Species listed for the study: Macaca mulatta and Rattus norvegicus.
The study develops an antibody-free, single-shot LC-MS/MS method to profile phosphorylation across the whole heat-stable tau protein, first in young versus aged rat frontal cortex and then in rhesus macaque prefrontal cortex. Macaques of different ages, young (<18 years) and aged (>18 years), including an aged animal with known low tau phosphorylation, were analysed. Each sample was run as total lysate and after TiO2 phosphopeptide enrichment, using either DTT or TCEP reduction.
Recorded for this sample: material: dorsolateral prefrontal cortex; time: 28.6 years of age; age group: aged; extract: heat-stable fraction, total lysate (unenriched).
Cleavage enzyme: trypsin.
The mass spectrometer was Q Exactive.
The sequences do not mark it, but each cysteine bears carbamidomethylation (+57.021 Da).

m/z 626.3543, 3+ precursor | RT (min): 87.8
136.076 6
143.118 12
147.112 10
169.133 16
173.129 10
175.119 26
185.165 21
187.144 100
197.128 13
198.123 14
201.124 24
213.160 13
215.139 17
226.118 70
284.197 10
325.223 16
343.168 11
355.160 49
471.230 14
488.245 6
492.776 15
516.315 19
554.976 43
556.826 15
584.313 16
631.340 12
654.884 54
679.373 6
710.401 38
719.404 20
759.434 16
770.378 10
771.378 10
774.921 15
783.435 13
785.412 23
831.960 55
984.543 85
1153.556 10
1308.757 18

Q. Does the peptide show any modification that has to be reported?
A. No, there is none to report.

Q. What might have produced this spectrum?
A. TLPQEPVKPQKDEVLR (confident)

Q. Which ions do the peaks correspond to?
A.
y1 175.119
y4 516.315
y5 631.340
y6 759.434
y8 984.543
y8^2+ 492.776
y9^2+ 556.826
y11 1308.757
y11^2+ 654.884
y12^2+ 719.404
y13^2+ 783.435
y14^2+ 831.960
y14^3+ 554.976
b2 215.139
y12-H2O^2+ 710.401
y13-NH3^2+ 774.921
b2-H2O 197.128
a2 187.144
a3 284.197
int VL-CO 185.165
int PQ-CO 198.123
int VL 213.160
int PQ 226.118
int PVK 325.223
int PQE 355.160
int PQEPVK 679.373